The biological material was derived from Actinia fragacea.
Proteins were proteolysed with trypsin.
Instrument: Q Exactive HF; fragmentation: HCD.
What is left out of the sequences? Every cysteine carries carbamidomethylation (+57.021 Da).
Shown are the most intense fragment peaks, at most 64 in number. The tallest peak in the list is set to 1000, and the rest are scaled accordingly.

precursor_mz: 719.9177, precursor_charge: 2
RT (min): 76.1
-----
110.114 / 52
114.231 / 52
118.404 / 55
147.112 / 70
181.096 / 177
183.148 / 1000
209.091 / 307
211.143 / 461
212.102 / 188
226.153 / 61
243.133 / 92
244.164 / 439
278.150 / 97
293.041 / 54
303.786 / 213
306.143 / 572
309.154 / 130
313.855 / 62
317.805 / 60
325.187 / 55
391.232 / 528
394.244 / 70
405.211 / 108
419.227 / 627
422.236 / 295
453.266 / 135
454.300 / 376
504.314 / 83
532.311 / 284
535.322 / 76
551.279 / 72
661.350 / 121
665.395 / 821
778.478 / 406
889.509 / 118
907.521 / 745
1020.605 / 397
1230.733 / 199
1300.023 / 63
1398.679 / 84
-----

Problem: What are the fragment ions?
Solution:
183.148 → int(PL-CO)
665.395 → y6
907.521 → y8
419.227 → b4
306.143 → b3
391.232 → a4
211.143 → int(PL)
244.164 → y2
778.478 → y7
1020.605 → y9
454.300 → y4
209.091 → b2
422.236 → int(LPNP)
532.311 → b5
1230.733 → y11
212.102 → int(PN)
181.096 → a2
453.266 → int(PLLE)
309.154 → int(PNP)
661.350 → b6
889.509 → y8-H2O
278.150 → a3
243.133 → int(LE)
504.314 → a5
147.112 → y1
226.153 → y2-H2O
325.187 → int(LPN)

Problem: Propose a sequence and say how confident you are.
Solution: [Gln->pyro-Glu]-QPPLLELPNPLPK, firm

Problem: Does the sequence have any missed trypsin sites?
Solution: No.

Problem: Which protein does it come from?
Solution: Beta-lactamase-like 1 (LOC116296668, A0A6P8HVZ4, Actinia tenebrosa), residues 66 to 78.